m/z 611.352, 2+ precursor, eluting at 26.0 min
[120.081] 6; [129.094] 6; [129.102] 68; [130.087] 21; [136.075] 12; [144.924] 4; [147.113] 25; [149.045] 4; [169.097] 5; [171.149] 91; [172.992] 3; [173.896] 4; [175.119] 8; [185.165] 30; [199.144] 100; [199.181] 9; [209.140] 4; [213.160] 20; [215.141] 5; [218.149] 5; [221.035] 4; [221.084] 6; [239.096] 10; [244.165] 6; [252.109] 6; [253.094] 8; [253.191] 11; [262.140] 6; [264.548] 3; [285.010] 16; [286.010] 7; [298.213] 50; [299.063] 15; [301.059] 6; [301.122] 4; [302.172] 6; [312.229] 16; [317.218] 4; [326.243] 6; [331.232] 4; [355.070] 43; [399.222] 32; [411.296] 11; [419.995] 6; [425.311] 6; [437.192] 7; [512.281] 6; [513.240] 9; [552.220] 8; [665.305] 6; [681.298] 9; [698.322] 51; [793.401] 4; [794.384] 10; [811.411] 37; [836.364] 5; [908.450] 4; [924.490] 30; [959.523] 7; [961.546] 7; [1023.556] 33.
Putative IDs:
  VVVLLGQNHDK (prob. 99%)
Formula: C54H92N16O16; Backbone bonds with an ion: 7 of 10; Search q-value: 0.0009; Order not fixed by the main ion series: G6-Q7, N8-H9
Assigned peaks: 129.102 is y1-18, 130.087 is y1-17, 147.113 is y1, 171.149 is a2, 185.165 is internal VL-28, 199.144 is b2, 213.160 is internal VL, 252.109 is internal NH, 253.094 is internal HD, 262.140 is y2, 298.213 is b3, 312.229 is internal VVL, 326.243 is internal VLL, 411.296 is b4, 425.311 is internal VVLL, 437.192 is internal GQNH, 512.281 is y9(2+), 513.240 is y4, 681.298 is y6-17, 698.322 is y6, 793.401 is y7-18, 794.384 is y7-17, 811.411 is y7, 924.490 is y8, 1023.556 is y9

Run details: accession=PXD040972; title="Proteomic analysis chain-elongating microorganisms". Cell pellets lysed by bead beating in TEAB/NaDOC/B-PER, TCA precipitation, reduction, alkylation, trypsin digestion, HLB SPE; nanoLC C18 (EASY-nLC 1200) with Q Exactive Plus Orbitrap, DDA top 10, label-free quantification. Cleaved with trypsin. The experiment used HCD for fragmentation.